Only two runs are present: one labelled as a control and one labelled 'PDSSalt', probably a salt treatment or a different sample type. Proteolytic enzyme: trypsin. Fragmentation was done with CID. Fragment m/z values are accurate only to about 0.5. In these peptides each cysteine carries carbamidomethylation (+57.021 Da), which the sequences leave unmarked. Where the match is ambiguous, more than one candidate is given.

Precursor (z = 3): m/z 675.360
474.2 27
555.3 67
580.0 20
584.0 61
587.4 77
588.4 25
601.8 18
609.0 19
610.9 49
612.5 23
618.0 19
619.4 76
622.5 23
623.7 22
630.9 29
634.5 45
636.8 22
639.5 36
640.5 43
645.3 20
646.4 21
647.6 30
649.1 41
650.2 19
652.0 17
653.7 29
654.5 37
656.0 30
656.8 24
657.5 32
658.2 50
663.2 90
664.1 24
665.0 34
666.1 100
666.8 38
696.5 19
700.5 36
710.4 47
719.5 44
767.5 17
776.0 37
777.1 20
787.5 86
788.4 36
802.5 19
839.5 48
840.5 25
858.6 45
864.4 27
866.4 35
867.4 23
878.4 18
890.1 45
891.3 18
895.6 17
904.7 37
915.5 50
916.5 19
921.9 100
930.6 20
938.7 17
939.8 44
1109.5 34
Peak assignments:
663.2 → b13(2+)
787.5 → y7
587.4 → y5
619.4 → b12(2+)
555.3 → b10(2+)
584.0 → b11(2+)
915.5 → y9
890.1 → b17(2+)
858.6 → y8
719.5 → b14(2+)
939.8 → b18(2+)
776.0 → b15(2+)
904.7 → y17(2+)
788.4 → y7 isotope
700.5 → y6
866.4 → b8
665.0 → y13(2+)
1109.5 → b10
474.2 → y4
588.4 → y5 isotope
867.4 → b8 isotope
636.8 → y12(2+)
930.6 → b18-H2O(2+)
580.0 → y11(2+)
916.5 → y9 isotope
696.5 → b6
Best candidate: SELTHQGLNEGASLIEVVK
How sure: high, 99%
Competing matches: none close
Mods: none
Chemical formula: C87H146N24O31
Calculated mass: 2023.0586 Da
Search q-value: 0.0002
Neutral mass: 2023.058 Da